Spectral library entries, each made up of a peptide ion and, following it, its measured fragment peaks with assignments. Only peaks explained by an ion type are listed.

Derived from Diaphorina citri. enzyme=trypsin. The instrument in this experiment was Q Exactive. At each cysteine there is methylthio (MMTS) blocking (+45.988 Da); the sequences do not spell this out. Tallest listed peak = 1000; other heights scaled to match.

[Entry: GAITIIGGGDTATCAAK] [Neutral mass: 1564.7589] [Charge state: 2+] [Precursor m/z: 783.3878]
|m/z|RA|assignment|
|:-:|:-:|:-:|
|129.10|195|y(1)-H2O|
|130.09|46|y(1)-NH3|
|147.11|103|y(1)|
|187.14|156|IT-CO internal|
|197.13|269|IT-H2O internal|
|215.14|228|IT internal|
|218.15|96|y(2)|
|242.15|257|b(3)|
|315.20|71|a(4)|
|325.19|1000|b(4)-H2O|
|343.20|450|b(4)|
|428.29|64|a(5)|
|438.18|113|y(4)|
|438.27|555|b(5)-H2O|
|456.28|184|b(5)|
|539.23|161|y(5)|
|711.32|119|y(7)|
|883.37|97|y(9)|
|940.38|209|y(10)|
|997.40|882|y(11)|
|1110.49|568|y(12)|
|1223.58|96|y(13)|
Est. probability: 99%